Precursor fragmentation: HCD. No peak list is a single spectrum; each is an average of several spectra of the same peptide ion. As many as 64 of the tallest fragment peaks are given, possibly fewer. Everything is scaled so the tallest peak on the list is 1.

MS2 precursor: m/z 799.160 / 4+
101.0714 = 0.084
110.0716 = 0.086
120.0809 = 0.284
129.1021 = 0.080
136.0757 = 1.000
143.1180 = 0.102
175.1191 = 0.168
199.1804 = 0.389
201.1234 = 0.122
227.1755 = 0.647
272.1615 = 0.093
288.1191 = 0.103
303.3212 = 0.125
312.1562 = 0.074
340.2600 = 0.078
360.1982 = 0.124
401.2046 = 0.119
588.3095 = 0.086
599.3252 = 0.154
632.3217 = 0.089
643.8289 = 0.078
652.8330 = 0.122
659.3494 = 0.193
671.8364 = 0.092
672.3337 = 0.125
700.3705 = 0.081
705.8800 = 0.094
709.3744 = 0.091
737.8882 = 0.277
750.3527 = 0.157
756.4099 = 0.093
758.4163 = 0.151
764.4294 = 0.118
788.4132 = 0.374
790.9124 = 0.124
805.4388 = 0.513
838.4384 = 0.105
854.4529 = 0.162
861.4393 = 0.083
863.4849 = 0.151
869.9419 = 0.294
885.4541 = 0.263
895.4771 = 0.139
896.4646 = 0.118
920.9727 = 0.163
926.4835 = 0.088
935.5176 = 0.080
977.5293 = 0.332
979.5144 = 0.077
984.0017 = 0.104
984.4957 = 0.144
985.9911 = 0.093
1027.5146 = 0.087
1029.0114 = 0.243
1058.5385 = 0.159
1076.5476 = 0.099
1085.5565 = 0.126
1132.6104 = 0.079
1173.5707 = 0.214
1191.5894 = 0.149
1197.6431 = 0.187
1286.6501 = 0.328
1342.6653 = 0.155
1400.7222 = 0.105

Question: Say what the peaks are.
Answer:
- 175.1191: y1+
- 750.3527: y6+
- 1076.5476: y9+
- 1191.5894: y10+
- 652.8330: y11++
- 709.3744: y12++
- 737.8882: y13++
- 788.4132: y14++
- 869.9419: y15++
- 926.4835: y16++
- 984.0017: y17++
- 1027.5146: y18++
- 764.4294: b7+
- 863.4849: b8+
- 977.5293: b9+
- 1342.6653: b12+
- 671.8364: b12++
- 1058.5385: y9-H2O+
- 1173.5707: y10-H2O+
- 1286.6501: y11-H2O+
- 643.8289: y11-H2O++
- 1400.7222: y12-NH3+
- 700.3705: y12-H2O++
- 705.8800: y13-CH4SO++
- 756.4099: y14-CH4SO++
- 861.4393: y15-NH3++
- 199.1804: internal LI-CO
- 201.1234: internal SL
- 227.1755: internal LI
- 272.1615: internal TGL
- 101.0714: Q immonium
- 110.0716: H immonium
- 136.0757: Y immonium
- 672.3337: b12++ M+1
- 984.4957: y17++ M+1

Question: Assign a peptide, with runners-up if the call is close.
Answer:
#1 VSLIHVDVNYSDLYTGLIDVNLGDM(ox)QKR [confident]

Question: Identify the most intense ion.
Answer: Assignment for m/z 136.0757: Y immonium, i.e. the immonium ion of tyrosine.